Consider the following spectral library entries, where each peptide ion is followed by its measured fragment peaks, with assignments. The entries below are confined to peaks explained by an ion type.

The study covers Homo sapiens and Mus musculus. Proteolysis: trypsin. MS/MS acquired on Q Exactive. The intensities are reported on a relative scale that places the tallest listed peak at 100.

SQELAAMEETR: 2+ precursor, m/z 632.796
101.071 Th / 23 = immonium Q
102.055 Th / 13 = immonium E
104.053 Th / 9 = immonium M
112.087 Th / 5 = immonium R-NH3
157.133 Th / 16 = internal-LA-CO
175.119 Th / 42 = y1
185.128 Th / 16 = internal-LA
188.103 Th / 6 = a2
198.088 Th / 5 = b2-H2O
199.071 Th / 17 = b2-NH3
215.139 Th / 8 = internal-EL-CO
216.097 Th / 100 = b2
240.098 Th / 6 = internal-QE-H2O
243.134 Th / 5 = internal-EL
258.109 Th / 9 = internal-QE
276.167 Th / 18 = y2
327.132 Th / 5 = b3-H2O
328.113 Th / 17 = b3-NH3
345.139 Th / 63 = b3
353.181 Th / 4 = internal-QEL-H2O
371.192 Th / 6 = internal-QEL
405.211 Th / 10 = y3
441.200 Th / 6 = b4-NH3
458.221 Th / 9 = b4
534.245 Th / 12 = y4
580.274 Th / 6 = y10-H2O^2
665.290 Th / 26 = y5
736.328 Th / 66 = y6
807.365 Th / 85 = y7
920.449 Th / 54 = y8
1031.481 Th / 6 = y9-H2O
1049.491 Th / 74 = y9
Estimated confidence: 99%

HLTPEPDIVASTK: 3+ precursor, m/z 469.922
102.055 Th / 39 = immonium E
110.072 Th / 28 = immonium H
129.102 Th / 100 = y1-H2O
130.086 Th / 21 = y1-NH3
147.113 Th / 43 = y1
223.155 Th / 7 = a2
248.161 Th / 8 = y2
251.151 Th / 18 = b2
335.194 Th / 8 = y3
352.197 Th / 31 = b3
415.737 Th / 13 = y8^2
505.300 Th / 17 = y5
578.290 Th / 13 = b5
618.386 Th / 9 = y6
733.407 Th / 9 = y7
790.370 Th / 7 = b7
830.460 Th / 10 = y8
Estimated confidence: 99%